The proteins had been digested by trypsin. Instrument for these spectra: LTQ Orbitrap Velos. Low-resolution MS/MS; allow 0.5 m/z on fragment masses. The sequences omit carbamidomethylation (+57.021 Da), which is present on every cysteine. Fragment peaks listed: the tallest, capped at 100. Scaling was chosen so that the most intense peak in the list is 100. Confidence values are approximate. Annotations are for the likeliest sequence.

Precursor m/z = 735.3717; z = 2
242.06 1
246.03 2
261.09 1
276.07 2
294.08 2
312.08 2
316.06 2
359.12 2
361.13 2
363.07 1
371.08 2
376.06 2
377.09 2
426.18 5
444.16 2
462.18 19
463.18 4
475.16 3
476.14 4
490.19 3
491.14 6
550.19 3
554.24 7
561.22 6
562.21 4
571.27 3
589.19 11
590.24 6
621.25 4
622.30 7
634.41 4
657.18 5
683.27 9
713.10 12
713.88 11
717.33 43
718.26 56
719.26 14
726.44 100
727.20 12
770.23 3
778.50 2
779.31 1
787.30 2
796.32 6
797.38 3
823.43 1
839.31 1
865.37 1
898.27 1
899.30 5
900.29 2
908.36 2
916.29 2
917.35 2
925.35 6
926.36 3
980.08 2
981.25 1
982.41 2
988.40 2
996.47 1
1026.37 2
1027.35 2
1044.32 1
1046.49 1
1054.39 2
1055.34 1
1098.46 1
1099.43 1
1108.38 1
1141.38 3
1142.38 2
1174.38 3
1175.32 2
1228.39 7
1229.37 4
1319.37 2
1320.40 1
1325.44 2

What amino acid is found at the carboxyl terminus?
Residue: lysine (K).

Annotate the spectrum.
ion	m/z
y3+ +FQK[+4.0251]	426.18
y4+ +Q	554.24
y5+ +E	683.27
y6+ +L	796.32
y7+ +E	925.35
y9+ +SE	1141.38
y9++	571.27
y10+ +S	1228.39
b6-NH3+	657.18
b7-NH3+	770.23
b8-NH3+	899.30
b10-NH3+	1174.38
p-H2O++	726.44
y6+ isotope	797.38
b8-NH3+ isotope	900.29
y7+ isotope	926.36
y9+ isotope	1142.38
b10-NH3+ isotope	1175.32
y10+ isotope	1229.37

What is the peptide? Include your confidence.
QLSSEELEQFQK[+4.0251]
Match confidence: 0.99

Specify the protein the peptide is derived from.
Isoleucine--tRNA ligase, cytoplasmic (IARS1, P41252), residues 918 to 929.

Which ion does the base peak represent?
m/z 726.44: p-H2O++, the whole peptide after loss of water.